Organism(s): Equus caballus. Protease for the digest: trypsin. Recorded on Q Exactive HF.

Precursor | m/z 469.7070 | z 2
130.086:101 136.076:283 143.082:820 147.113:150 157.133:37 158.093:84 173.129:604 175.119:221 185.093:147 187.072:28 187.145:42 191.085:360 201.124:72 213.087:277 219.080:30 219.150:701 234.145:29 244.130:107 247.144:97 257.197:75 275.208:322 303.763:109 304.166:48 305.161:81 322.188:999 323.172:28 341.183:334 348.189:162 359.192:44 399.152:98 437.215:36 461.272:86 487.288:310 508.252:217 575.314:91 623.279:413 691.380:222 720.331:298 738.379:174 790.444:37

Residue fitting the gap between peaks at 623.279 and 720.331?
That is a gap of 97.052, so it matches proline (P) (residue mass 97.053).

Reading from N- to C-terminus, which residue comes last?
Arginine, R.

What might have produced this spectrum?
SMPDADFR - secure, 99%

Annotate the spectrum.
158.09 is y1-NH3 | 175.12 is y1 | 191.09 is a2 | 219.08 is b2 | 305.16 is y2-NH3 | 322.19 is y2 | 399.15 is int(PDAD) | 437.22 is y3 | 508.25 is y4 | 623.28 is y5 | 720.33 is y6
Another precursor seems to contribute: FVGFPDKK (2+), giving 147.11 is y1 | 247.14 is b2 | 275.21 is y2 | 304.17 is b3 | 487.29 is y4 | 691.38 is y6 | 790.44 is y7